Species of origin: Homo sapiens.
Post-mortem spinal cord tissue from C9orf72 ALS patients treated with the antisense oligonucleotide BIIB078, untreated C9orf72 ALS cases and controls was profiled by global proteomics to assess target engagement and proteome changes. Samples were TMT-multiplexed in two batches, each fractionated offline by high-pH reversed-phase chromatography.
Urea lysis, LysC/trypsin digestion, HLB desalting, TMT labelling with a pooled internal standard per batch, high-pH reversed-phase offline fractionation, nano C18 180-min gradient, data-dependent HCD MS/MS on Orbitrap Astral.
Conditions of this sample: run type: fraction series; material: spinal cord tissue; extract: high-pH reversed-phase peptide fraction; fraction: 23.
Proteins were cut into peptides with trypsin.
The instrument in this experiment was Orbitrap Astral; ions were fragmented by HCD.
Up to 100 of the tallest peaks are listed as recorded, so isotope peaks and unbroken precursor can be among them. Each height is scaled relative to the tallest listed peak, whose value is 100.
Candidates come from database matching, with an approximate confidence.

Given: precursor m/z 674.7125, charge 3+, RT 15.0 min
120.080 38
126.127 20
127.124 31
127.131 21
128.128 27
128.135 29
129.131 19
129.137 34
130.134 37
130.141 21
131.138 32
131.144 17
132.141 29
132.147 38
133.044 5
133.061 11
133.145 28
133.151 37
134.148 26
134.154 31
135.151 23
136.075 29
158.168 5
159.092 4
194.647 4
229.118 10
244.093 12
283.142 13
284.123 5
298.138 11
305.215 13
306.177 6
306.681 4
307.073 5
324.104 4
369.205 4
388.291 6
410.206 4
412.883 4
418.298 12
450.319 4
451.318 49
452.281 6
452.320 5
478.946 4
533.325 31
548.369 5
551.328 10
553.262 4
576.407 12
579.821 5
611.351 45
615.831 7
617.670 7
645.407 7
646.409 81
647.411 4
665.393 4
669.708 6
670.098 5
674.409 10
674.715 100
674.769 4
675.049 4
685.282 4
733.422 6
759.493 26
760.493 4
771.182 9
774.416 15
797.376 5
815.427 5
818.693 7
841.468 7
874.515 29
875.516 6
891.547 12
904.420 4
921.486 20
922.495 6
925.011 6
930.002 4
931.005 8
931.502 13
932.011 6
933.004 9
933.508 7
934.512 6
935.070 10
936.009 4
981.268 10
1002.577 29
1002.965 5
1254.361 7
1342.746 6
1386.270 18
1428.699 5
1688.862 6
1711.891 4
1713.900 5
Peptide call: [+304.2071]-LDLLDQVFYC[+57.0215]K[+304.2071] [0.99]
Modified residues: a TMTpro tag on the N-terminus, carbamidomethylation on C10 and a TMTpro tag on K11
Chemical formula: C81[13C]14H150N16[15N]4O25S
Cleavages seen: 10 of 10
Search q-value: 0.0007
From protein: FYVE, RhoGEF and PH domain-containing protein 4 (FGD4, Q96M96)
Measured neutral mass: 2021.116 Da
Fragment matches:
- 120.080: imm F
- 126.127: reporter ion
- 127.124: reporter ion
- 127.131: reporter ion
- 128.128: reporter ion
- 128.135: reporter ion
- 129.131: reporter ion
- 129.137: reporter ion
- 130.134: reporter ion
- 130.141: reporter ion
- 131.138: reporter ion
- 131.144: reporter ion
- 132.141: reporter ion
- 132.147: reporter ion
- 133.044: imm C(cam)
- 133.145: reporter ion
- 133.151: reporter ion
- 134.148: reporter ion
- 134.154: reporter ion
- 135.151: reporter ion
- 136.075: imm Y
- 229.118: internal-DL
- 244.093: internal-DQ
- 305.215: tag ion
- 306.177: y2^2
- 306.681: y2^2+i
- 410.206: internal-VFY
- 418.298: b1
- 451.318: y1
- 452.320: y1+i
- 533.325: b2
- 611.351: y2
- 646.409: b3
- 647.411: b3+i
- 674.715: prec^3
- 675.049: prec^3+i
- 759.493: b4
- 760.493: b4+i
- 774.416: y3
- 874.515: b5
- 875.516: b5+i
- 921.486: y4
- 922.495: y4+i
- 1002.577: b6